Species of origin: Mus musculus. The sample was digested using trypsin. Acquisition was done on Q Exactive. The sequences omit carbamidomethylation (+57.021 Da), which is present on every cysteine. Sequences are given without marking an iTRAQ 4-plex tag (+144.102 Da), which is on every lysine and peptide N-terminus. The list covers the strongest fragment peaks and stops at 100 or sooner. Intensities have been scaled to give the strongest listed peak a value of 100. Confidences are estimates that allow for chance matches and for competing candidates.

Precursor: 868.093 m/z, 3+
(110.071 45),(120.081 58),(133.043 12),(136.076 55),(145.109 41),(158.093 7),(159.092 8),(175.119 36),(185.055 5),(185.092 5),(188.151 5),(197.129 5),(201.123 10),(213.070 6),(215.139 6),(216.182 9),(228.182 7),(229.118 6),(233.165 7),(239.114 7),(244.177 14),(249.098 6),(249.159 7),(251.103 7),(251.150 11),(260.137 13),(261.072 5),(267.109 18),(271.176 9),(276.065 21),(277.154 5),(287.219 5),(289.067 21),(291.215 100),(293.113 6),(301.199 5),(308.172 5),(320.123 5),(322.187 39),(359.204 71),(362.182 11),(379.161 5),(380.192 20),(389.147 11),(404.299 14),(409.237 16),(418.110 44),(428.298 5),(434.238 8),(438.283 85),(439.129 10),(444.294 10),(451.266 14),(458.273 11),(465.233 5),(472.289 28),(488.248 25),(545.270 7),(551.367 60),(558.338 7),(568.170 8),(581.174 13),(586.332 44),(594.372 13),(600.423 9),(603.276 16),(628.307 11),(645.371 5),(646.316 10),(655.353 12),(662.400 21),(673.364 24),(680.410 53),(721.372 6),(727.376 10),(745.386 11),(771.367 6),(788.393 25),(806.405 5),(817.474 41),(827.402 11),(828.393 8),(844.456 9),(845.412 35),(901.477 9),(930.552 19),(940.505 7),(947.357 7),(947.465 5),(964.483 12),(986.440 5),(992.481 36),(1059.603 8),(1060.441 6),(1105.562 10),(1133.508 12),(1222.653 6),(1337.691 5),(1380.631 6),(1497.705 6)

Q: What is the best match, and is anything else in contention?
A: VDLNSN[+0.9840]GFICDYELHELFK
Estimated confidence: 99%

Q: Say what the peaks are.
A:
291.215: y1
438.283: y2
551.367: y3
680.410: y4
817.474: y5
409.237: y5²⁺
930.552: y6
1059.603: y7
1222.653: y8
1337.691: y9
1497.705: y10
244.177: b1
359.204: b2
472.289: b3
586.332: b4
673.364: b5
788.393: b6
845.412: b7
992.481: b8
1105.562: b9
1380.631: b11
662.400: y4-H2O
655.353: b5-H2O
771.367: b6-NH3
827.402: b7-H2O
828.393: b7-NH3
216.182: a1
444.294: a3
558.338: a4
645.371: a5
964.483: a8
201.123: int. DL-CO
229.118: int. DL
239.114: int. HE-CO
249.098: int. HE-H2O
251.150: int. LH
267.109: int. HE
276.065: int. CD
293.113: int. YE
320.123: int. N[+0.9840]GF
362.182: int. ELH-H2O
380.192: int. ELH
389.147: int. ICD
439.129: int. CDY
568.170: int. CDYE
110.071: H immonium
120.081: F immonium
133.043: C(cam) immonium
136.076: Y immonium
145.109: tag ion

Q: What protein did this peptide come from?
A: Plastin-3 (Pls3, Q99K51), residues 24 to 42.

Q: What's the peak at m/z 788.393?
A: The peak at m/z 788.393 is b6: the first 6 residues (VDLNSN), charge 1+.

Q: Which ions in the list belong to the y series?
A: y1, y2, y3, y4, y5, y6, y7, y8, y9 and y10.